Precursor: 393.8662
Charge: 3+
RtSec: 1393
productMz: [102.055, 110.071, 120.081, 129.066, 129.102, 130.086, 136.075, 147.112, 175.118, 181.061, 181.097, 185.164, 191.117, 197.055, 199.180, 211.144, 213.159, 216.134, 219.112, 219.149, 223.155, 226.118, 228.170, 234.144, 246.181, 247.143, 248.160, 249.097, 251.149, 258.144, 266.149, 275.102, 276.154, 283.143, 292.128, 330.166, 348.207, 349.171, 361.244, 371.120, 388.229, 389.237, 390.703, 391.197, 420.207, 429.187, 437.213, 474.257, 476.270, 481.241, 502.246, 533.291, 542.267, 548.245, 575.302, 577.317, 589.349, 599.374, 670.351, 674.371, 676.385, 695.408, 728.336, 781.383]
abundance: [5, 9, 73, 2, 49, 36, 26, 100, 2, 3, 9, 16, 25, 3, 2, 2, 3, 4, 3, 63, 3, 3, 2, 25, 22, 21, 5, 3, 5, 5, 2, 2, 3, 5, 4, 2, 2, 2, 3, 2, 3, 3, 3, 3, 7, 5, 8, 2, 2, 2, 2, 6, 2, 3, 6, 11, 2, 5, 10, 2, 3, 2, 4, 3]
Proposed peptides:
1. AFYQHLADSK, 99%
Mods: none
Chemical formula: C54H78N14O16
Precursor mass error: +4.0 ppm
Matched intensity: 64%
Bond coverage: 7 of 9
Protein match: Antithrombin-III (SERPINC1, P41361)
Protein's organism: Bos taurus
Precursor neutral mass: 1178.577 Da
Order taken from the database: A1-F2, Y3-Q4
Explained peaks:
immonium H: 110.07
immonium F: 120.08
y1-H2O: 129.10
y1-NH3: 130.09
immonium Y: 136.08
y1: 147.11
a2: 191.12
y2-H2O: 216.13
b2: 219.11
internal HL-CO: 223.16
y2: 234.14
internal HL: 251.15
y5-H2O²⁺: 258.14
internal YQ: 292.13
y3: 349.17
y7-H2O²⁺: 390.70
y7-NH3²⁺: 391.20
y4: 420.21
internal YQH: 429.19
internal HLAD: 437.21
y8²⁺: 481.24
y5: 533.29
internal YQHL: 542.27
y6: 670.35
y7-NH3: 781.38

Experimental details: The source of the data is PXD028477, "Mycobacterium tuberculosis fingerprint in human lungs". The study's record names Homo sapiens and Mycobacterium tuberculosis H37Rv. Conditions of this sample: material: exhaled breath condensate; extract: total protein, trypsin digest. Enzymatic digestion was performed using trypsin. What were the spectra measured on? Q Exactive HF-X.